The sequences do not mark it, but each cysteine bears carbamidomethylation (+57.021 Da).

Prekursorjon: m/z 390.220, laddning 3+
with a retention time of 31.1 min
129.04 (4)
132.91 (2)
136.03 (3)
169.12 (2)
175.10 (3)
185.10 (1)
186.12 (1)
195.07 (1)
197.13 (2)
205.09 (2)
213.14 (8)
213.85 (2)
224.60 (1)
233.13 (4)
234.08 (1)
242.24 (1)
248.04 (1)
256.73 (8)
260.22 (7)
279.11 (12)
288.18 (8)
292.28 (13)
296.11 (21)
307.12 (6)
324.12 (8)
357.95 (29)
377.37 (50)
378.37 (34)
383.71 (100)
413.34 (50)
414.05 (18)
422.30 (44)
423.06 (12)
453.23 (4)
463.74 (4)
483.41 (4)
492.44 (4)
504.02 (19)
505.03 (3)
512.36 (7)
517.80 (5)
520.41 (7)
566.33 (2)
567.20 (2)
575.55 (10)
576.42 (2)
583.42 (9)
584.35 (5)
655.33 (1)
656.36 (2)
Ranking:
  QKREATPNPK: low, 40%
  KGVYHHTGLR at M+1: very low, 25%
Another sequence also explains some of the peaks.
Observed mass: 1167.638 Da
Interpreted peaks, assuming the first:
129.04 (4) ?
132.91 (2) ?
136.03 (3) ?
169.12 (2) ?
175.10 (3) ?
185.10 (1) ?
186.12 (1) ?
195.07 (1) ?
197.13 (2) ?
205.09 (2) ?
213.14 (8) ?
213.85 (2) ?
224.60 (1) ?
233.13 (4) ?
234.08 (1) ?
242.24 (1) ?
248.04 (1) ?
256.73 (8) ?
260.22 (7) ?
279.11 (12) y5++
288.18 (8) ?
292.28 (13) ?
296.11 (21) ?
307.12 (6) b5++
324.12 (8) ?
357.95 (29) y3
377.37 (50) ?
378.37 (34) ?
383.71 (100) ?
413.34 (50) b3
414.05 (18) ?
422.30 (44) ?
423.06 (12) ?
453.23 (4) ?
463.74 (4) ?
483.41 (4) ?
492.44 (4) ?
504.02 (19) ?
505.03 (3) ?
512.36 (7) ?
517.80 (5) ?
520.41 (7) ?
566.33 (2) ?
567.20 (2) ?
575.55 (10) ?
576.42 (2) ?
583.42 (9) ?
584.35 (5) ?
655.33 (1) ?
656.36 (2) ?

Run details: Cleaved with trypsin. Expect fragment mass errors of up to 0.5 m/z.